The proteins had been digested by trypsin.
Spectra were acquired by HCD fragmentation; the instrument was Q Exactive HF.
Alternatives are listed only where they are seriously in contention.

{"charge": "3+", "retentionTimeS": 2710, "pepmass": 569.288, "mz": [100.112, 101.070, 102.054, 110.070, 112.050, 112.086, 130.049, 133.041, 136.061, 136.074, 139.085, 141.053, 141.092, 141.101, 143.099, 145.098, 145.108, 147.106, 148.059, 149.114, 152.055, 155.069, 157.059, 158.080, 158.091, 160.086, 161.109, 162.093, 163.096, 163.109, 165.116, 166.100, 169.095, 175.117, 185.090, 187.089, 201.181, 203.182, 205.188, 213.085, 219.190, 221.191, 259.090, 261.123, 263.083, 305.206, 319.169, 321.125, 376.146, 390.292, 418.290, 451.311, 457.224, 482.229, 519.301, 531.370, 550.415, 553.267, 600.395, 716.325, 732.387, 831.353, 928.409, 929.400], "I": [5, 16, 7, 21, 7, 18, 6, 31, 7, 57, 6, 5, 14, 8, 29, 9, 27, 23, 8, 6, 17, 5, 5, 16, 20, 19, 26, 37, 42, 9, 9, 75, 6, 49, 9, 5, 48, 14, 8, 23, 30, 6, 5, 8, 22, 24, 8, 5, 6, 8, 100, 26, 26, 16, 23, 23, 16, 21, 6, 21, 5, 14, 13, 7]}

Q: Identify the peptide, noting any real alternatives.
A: [+304.2054]-LIC[+57.0215]SPDYAYGSR
Confidence: confident, 99%

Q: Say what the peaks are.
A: immonium R-NH3 (112.086) | immonium C(cam) (133.041) | immonium Y (136.074) | y1-NH3 (158.091) | y3^2 (160.086) | y1 (175.117) | tag ion (305.206) | y3 (319.169) | int. PDY (376.146) | a1 (390.292) | b1 (418.290) | y4 (482.229) | b2 (531.370) | y5 (553.267) | y6 (716.325) | y7 (831.353) | y8 (928.409)

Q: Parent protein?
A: Peptidyl-prolyl cis-trans isomerase Fkbp12 (Fkbp12, P48375), residues 75 to 86.

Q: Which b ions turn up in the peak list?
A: b1 and b2.

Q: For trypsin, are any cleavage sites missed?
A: Zero missed sites.